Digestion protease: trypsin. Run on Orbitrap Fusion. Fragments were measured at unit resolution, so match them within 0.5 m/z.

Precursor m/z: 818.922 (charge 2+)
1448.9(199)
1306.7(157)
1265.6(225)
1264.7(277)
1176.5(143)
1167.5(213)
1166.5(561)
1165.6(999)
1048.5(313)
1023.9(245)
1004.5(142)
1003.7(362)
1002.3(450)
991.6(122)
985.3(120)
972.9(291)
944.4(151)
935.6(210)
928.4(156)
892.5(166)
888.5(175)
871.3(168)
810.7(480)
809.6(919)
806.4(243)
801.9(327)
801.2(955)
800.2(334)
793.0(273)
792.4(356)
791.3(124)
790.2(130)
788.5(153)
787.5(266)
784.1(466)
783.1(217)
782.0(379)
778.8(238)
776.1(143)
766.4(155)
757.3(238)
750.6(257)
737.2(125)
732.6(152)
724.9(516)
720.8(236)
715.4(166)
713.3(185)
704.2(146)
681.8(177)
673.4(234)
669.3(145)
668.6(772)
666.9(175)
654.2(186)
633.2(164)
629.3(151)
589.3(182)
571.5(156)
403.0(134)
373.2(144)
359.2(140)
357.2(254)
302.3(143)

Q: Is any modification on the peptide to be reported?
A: No, there is none to report.

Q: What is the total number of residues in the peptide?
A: 15 amino acid residues.

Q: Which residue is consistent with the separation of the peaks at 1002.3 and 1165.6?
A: That is a gap of 163.3, so it matches tyrosine (Y) (residue mass 163.1).

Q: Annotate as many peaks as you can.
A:
  302.3 b3
  373.2 b4
  589.3 y5
  668.6 y12²⁺
  704.2 y6
  724.9 y13²⁺
  809.6 precursor-H2O²⁺
  888.5 y8
  1002.3 y9
  1048.5 b10
  1165.6 y10
  1166.5 y10 13C
  1264.7 y11
  1265.6 y11 13C
  1448.9 y13

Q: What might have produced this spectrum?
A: GMLAVYNALDEQGKK
Conf.: near certain

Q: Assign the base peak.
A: Assignment for m/z 1165.6: y10, i.e. the last 10 residues (YNALDEQGKK), charge 1+.

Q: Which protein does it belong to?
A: Ketol-acid reductoisomerase, chloroplastic (KP509_24G016100, A0A8T2RVR6), residues 373 to 387 (not unique: other genes encoding it, 1).

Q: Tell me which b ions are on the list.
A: b3, b4 and b10.

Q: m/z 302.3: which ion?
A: The peak at m/z 302.3 belongs to b3, i.e. the first 3 residues (GML), charge 1+.